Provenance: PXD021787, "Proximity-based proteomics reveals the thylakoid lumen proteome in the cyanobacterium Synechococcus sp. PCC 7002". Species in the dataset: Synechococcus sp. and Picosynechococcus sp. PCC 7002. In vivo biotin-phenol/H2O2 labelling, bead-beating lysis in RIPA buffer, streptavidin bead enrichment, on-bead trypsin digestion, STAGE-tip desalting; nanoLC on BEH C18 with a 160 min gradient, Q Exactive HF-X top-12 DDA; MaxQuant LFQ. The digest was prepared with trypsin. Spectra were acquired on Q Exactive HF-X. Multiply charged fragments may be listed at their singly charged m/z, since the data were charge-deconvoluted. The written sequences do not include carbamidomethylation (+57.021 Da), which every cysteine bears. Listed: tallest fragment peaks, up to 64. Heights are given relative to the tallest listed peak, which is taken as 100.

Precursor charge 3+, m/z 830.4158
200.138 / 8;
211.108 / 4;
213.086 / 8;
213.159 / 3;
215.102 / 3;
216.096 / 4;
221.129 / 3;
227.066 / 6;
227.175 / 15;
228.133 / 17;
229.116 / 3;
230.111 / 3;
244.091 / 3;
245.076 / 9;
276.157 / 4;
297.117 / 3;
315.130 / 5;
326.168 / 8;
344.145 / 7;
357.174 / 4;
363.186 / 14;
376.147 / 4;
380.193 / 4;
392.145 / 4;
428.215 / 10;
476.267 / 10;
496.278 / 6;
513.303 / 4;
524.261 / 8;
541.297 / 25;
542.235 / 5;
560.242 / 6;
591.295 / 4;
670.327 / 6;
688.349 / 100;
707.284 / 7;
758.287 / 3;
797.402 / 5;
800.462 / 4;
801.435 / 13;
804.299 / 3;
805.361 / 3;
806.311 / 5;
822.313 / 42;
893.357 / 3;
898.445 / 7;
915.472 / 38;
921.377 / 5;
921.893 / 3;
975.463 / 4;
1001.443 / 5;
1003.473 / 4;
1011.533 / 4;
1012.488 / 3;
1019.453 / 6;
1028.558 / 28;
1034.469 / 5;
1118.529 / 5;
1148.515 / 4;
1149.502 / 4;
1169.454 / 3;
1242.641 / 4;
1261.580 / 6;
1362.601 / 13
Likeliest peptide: IIENAP[Oxidation]YDSVEDVLNIPDLSEK
P(correct): 0.70
Also possible: something else (0.30)
Precursor neutral mass: 2488.226 Da
Assigned peaks:
200.138 / 8 internal LN-CO;
211.108 / 4 internal VE-H2O;
213.086 / 8 internal PD;
213.159 / 3 internal VL;
215.102 / 3 internal DV;
216.096 / 4 internal EN-CO;
221.129 / 3 ?;
227.066 / 6 internal ED-H2O;
227.175 / 15 b(2);
228.133 / 17 internal LN;
229.116 / 3 internal VE;
230.111 / 3 ?;
244.091 / 3 internal EN;
245.076 / 9 internal ED;
276.157 / 4 y(2);
297.117 / 3 internal ENA-H2O;
315.130 / 5 internal ENA;
326.168 / 8 internal IPD;
344.145 / 7 internal VED;
357.174 / 4 internal IEN;
363.186 / 14 y(3);
376.147 / 4 ?;
380.193 / 4 ?;
392.145 / 4 internal P[Oxidation]YD;
428.215 / 10 internal IENA;
476.267 / 10 y(4);
496.278 / 6 ?;
513.303 / 4 a(5);
524.261 / 8 b(5)-NH3;
541.297 / 25 b(5);
542.235 / 5 ?;
560.242 / 6 ?;
591.295 / 4 y(5);
670.327 / 6 ?;
688.349 / 100 y(6);
707.284 / 7 internal P[Oxidation]YDSVE;
758.287 / 3 ?;
797.402 / 5 ?;
800.462 / 4 ?;
801.435 / 13 y(7);
804.299 / 3 ?;
805.361 / 3 ?;
806.311 / 5 ?;
822.313 / 42 ?;
893.357 / 3 ?;
898.445 / 7 y(8)-NH3;
915.472 / 38 y(8);
921.377 / 5 ?;
921.893 / 3 ?;
975.463 / 4 ?;
1001.443 / 5 b(9)-H2O;
1003.473 / 4 ?;
1011.533 / 4 y(9)-NH3;
1012.488 / 3 ?;
1019.453 / 6 b(9);
1028.558 / 28 y(9);
1034.469 / 5 ?;
1118.529 / 5 b(10);
1148.515 / 4 ?;
1149.502 / 4 ?;
1169.454 / 3 ?;
1242.641 / 4 y(11);
1261.580 / 6 ?;
1362.601 / 13 b(12)